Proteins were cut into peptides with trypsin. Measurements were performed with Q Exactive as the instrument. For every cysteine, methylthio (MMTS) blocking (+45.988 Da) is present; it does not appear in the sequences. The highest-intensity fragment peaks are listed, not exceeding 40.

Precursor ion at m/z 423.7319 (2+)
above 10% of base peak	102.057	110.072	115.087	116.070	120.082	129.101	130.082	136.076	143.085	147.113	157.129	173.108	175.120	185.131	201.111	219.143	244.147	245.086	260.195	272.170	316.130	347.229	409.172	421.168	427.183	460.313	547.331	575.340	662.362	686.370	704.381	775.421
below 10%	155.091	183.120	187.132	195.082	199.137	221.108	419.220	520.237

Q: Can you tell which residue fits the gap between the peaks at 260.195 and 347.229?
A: The gap comes to 87.034. The residue that fits is serine (S), residue mass 87.032.

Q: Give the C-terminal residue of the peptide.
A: Residue: lysine (K).

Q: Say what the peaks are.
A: 147.113 y1; 260.195 y2; 347.229 y3; 460.313 y4; 575.340 y5; 704.381 y6; 775.421 y7; 129.101 y1-H2O; 686.370 y6-H2O; 115.087 a2; 102.057 imm(E)

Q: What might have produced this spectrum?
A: AAEDISLK
P(correct): 99%
Competing matches: none in contention

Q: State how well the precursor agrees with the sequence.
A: Error -0.2 ppm vs. calculated m/z 423.7320.

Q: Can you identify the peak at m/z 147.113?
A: The peak at m/z 147.113 is assigned to y1, which represents the last residue (K), charge 1+.

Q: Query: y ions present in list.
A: y1, y2, y3, y4, y5, y6 and y7.